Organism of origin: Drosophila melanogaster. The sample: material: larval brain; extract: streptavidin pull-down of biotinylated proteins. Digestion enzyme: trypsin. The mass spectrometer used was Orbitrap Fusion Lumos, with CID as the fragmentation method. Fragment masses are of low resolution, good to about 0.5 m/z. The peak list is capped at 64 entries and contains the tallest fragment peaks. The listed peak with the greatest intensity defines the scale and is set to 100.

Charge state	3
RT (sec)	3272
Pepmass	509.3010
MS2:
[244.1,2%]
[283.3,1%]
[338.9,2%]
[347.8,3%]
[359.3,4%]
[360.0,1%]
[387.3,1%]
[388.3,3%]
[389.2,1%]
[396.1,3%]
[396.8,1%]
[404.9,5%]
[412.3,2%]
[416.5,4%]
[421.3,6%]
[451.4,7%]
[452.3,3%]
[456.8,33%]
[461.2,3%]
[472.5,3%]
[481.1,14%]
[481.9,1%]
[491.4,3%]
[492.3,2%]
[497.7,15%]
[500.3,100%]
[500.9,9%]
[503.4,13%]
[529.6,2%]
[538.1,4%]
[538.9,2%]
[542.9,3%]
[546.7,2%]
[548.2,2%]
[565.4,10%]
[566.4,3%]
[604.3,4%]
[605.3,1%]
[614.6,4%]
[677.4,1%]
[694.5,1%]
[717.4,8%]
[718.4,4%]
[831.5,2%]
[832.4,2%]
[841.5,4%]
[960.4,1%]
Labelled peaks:
y1 451.4
y2 565.4
y3++ 347.8
y4++ 404.9
y5++ 461.2
b3 604.3
b4 717.4
b4++ 359.3
b5 831.5
b5++ 416.5
b6++ 481.1
y2 isotope 566.4
b3 isotope 605.3
b4 isotope 718.4
Peptide: [TMTpro]-IDALNENK[TMTpro] as its M+1 isotope
Confidence: fairly confident, 85%
Competing matches: [TMTpro]-M[Oxidation]PLGLENK[TMTpro] (doubtful, 10%)
More than one peptide fits the precursor and some of the fragments.
Modifications: a TMTpro tag on the N-terminus and a TMTpro tag on K8; Formula: C54[13C]14H115N13[15N]4O21; Matched intensity: 24%; Bond coverage: 5 of 7; Order not shown by the fragments: I1-A3